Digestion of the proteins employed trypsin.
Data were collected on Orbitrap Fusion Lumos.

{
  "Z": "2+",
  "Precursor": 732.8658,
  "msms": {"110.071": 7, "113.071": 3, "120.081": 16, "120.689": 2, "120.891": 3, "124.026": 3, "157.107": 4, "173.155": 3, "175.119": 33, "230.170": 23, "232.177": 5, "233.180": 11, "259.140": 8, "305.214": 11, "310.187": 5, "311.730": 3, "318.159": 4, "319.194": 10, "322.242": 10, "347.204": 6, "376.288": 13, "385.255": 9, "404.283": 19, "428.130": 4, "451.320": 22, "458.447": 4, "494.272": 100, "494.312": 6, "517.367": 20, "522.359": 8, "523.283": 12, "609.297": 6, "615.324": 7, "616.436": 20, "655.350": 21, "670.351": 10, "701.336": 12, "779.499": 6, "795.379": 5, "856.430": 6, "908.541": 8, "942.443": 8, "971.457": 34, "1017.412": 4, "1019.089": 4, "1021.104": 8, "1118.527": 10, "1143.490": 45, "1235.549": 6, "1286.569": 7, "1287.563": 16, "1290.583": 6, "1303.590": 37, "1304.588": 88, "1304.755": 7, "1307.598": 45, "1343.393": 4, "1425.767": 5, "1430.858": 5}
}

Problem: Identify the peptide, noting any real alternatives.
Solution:
- [+304.2071]-W[+31.9898]FWDFATR (90%)

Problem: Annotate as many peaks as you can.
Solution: immonium F = 120.081; y1-18 = 157.107; y1 = 175.119; y2-17 = 259.140; intact tag = 305.214; y3 = 347.204; y4 = 494.272; b1 = 523.283; y5 = 609.297; b2 = 670.351; y6 = 795.379; b3 = 856.430; y7 = 942.443; b4 = 971.457; b5 = 1118.527